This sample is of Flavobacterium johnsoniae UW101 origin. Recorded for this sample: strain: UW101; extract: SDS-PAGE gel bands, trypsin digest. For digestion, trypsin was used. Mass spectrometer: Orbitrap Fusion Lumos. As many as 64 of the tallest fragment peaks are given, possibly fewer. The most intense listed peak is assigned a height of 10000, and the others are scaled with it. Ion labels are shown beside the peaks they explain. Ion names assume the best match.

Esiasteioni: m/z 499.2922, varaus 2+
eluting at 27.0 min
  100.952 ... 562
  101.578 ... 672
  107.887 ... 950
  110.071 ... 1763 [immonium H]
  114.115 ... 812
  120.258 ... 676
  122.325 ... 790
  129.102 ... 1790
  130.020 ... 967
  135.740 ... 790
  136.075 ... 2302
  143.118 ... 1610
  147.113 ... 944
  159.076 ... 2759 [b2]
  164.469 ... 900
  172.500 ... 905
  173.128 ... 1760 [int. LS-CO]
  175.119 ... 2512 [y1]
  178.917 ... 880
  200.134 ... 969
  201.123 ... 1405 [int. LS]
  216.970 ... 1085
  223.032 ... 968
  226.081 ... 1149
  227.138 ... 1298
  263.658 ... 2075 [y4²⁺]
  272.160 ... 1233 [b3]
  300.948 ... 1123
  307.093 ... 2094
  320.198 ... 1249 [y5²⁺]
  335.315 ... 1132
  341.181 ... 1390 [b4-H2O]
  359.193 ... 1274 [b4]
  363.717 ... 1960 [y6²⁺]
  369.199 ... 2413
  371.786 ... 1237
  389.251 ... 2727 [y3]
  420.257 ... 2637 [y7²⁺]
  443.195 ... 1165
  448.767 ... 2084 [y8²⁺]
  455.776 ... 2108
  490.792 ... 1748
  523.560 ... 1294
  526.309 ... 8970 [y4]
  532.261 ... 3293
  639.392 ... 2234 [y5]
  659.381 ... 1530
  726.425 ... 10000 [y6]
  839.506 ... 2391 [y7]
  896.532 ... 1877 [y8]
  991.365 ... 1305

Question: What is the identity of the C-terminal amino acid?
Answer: That is arginine (R).

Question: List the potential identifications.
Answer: TGLSIHTIR
Certainty: very high

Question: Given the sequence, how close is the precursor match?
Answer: The m/z calculates to 499.2931, so the error is -1.8 ppm.

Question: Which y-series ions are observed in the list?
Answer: y1, y3, y4, y5, y6, y7 and y8.